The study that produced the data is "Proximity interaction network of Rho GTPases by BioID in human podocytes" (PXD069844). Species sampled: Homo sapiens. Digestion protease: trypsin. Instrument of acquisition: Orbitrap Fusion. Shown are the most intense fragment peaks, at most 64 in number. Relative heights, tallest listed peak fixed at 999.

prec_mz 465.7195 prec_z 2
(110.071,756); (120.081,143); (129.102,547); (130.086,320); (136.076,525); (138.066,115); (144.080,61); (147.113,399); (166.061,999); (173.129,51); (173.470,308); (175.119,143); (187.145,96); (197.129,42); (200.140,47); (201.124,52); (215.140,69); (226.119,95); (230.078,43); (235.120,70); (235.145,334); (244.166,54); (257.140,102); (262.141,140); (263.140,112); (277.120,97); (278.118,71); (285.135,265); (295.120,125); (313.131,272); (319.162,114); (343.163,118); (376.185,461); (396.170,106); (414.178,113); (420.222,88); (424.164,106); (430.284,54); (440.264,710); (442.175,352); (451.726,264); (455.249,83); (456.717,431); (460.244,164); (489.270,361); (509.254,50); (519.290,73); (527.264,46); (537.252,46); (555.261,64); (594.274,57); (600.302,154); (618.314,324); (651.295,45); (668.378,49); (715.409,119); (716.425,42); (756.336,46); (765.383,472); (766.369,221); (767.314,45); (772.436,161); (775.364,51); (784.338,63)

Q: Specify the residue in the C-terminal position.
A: K, lysine.

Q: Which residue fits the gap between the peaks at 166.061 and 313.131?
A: Difference 147.070, in line with phenylalanine (F) (residue mass 147.068).

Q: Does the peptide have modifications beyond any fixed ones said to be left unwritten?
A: Yes. Modification list: formylation on the N-terminus.

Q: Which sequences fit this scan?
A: (fo)-HFELGGDK (confidence 0.90)

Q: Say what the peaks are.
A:
* 110.071 = Imm-H
* 120.081 = Imm-F
* 129.102 = y1-18
* 130.086 = y1-17
* 138.066 = a1
* 147.113 = y1
* 166.061 = b1
* 230.078 = internal-GGD
* 262.141 = y2
* 277.120 = internal-FE
* 285.135 = a2
* 295.120 = b2-18
* 313.131 = b2
* 319.162 = y3
* 343.163 = internal-LGGD
* 376.185 = y4
* 414.178 = a3
* 424.164 = b3-18
* 442.175 = b3
* 456.717 = parent-18^2
* 489.270 = y5
* 527.264 = a4
* 537.252 = b4-18
* 555.261 = b4
* 594.274 = b5-18
* 600.302 = y6-18
* 618.314 = y6
* 651.295 = b6-18
* 756.336 = a7
* 765.383 = y7
* 784.338 = b7

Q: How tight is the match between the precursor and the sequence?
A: m/z calculated: 465.7194. Resulting error: +0.2 ppm.